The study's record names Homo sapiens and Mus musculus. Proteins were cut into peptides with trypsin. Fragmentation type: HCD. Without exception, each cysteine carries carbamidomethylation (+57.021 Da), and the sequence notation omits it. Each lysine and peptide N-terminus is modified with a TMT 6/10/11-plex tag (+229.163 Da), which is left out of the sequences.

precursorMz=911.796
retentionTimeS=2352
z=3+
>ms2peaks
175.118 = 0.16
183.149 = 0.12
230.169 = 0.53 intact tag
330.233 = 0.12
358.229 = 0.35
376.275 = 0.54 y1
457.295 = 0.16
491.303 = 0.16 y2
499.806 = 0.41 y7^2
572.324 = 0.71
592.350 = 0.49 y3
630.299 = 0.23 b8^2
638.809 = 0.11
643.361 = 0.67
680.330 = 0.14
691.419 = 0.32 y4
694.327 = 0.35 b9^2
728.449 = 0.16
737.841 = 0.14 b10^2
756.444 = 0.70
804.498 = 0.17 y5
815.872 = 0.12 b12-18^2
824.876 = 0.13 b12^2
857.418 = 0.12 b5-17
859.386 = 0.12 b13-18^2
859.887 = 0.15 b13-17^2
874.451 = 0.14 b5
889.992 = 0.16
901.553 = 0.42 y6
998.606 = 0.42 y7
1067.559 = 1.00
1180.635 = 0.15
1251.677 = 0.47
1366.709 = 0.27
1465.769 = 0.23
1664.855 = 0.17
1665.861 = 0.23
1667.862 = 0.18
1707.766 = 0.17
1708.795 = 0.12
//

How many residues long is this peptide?
20 residues in total.

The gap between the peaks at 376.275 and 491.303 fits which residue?
The spacing comes out at 115.028. That corresponds to aspartate (D), residue mass 115.027.

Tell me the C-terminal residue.
K, that is, lysine.

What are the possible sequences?
TREEEPCQQSSSSPPLVTDK - 0.99

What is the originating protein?
Nuclear envelope pore membrane protein POM 121 (Pom121, Q8K3Z9, Mus musculus), residues 429 to 448 (other genes whose proteins hold it: 1).

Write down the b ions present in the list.
b5, b8, b9, b10 and b12.

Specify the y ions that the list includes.
y1, y2, y3, y4, y5, y6 and y7.